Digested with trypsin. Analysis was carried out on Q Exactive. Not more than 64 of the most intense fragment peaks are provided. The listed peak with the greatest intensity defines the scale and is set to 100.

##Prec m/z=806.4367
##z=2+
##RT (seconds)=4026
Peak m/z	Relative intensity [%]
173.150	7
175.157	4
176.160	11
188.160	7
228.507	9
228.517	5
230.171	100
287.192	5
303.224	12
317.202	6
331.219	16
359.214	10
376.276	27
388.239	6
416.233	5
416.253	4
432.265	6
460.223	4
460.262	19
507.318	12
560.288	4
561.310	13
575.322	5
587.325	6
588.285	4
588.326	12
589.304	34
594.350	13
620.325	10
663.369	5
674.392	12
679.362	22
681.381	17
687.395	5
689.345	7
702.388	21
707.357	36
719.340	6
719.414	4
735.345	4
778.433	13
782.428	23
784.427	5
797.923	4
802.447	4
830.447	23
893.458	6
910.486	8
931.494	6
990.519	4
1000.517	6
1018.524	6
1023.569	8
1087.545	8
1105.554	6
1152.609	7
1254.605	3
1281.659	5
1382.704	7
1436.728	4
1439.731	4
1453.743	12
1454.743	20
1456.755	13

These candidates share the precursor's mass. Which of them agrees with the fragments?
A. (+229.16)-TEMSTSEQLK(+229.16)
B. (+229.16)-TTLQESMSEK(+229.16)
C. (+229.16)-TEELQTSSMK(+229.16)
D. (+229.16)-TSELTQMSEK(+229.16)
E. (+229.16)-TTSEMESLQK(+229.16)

C
b and y ions with a match: 5 for A, 5 for B, 17 for C, 3 for D and 4 for E.

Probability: 0.99
Marked peaks:
ion	m/z
y1+	376.28
y2+	507.32
y3+	594.35
y4+	681.38
y5+	782.43
y6+	910.49
y7+	1023.57
y8+	1152.61
y9+	1281.66
b1+	331.22
b2+	460.26
b3+	589.30
b4+	702.39
b5+	830.45
b6+	931.49
b7+	1018.52
b8+	1105.55
y4-H2O+	663.37
y6-NH3+	893.46
b7-H2O+	1000.52
b8-H2O+	1087.55
a1+	303.22
a2+	432.27
a3+	561.31
a4+	674.39
a5+	802.45
p-NH3++	797.92
cleaved tag	230.17